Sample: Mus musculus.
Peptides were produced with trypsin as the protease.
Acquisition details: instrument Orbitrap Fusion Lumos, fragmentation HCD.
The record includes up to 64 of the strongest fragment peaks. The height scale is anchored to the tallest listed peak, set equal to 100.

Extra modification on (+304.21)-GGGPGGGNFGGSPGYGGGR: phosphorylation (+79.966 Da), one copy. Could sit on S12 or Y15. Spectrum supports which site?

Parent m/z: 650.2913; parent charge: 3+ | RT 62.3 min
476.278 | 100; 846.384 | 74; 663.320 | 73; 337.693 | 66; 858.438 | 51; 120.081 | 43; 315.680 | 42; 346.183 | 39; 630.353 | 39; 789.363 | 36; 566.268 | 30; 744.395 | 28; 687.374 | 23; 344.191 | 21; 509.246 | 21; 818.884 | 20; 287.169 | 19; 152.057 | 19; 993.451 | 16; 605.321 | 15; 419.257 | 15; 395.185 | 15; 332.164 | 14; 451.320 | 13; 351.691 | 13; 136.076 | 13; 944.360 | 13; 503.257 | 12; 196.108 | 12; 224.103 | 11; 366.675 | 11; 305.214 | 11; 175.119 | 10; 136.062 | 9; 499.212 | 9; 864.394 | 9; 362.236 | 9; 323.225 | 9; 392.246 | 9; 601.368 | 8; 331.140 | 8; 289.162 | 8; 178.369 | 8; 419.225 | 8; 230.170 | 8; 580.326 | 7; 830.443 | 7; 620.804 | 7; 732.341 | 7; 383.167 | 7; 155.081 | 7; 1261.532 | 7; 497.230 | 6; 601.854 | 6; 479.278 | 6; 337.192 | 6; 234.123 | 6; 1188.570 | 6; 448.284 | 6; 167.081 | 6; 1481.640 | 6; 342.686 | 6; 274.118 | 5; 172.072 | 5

The site is S12, that is, (+304.21)-GGGPGGGNFGGS(+79.97)PGYGGGR. Checked against y5 at 509.246, y6 at 566.268 and y7 at 663.320: S12 fits, no fit for Y15.

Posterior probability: 99%
What each peak is:
- 476.28: b3
- 846.38: y10-H3PO4
- 663.32: y7
- 858.44: b8
- 120.08: immonium F
- 346.18: y4
- 630.35: b5
- 789.36: y9-H3PO4
- 566.27: y6
- 744.40: b7
- 687.37: b6
- 509.25: y5
- 993.45: y11-H3PO4
- 419.26: b2
- 395.19: y9-H3PO4^2
- 332.16: y7^2
- 136.08: immonium Y
- 944.36: y10
- 366.68: y8-H3PO4^2
- 305.21: whole tag
- 175.12: y1
- 362.24: b1
- 289.16: y3
- 830.44: a8
- 732.34: y8-H3PO4
- 383.17: int PGGGN
- 155.08: int GP
- 497.23: y11-H3PO4^2
- 1188.57: b12-H3PO4
- 448.28: a3
- 172.07: int GN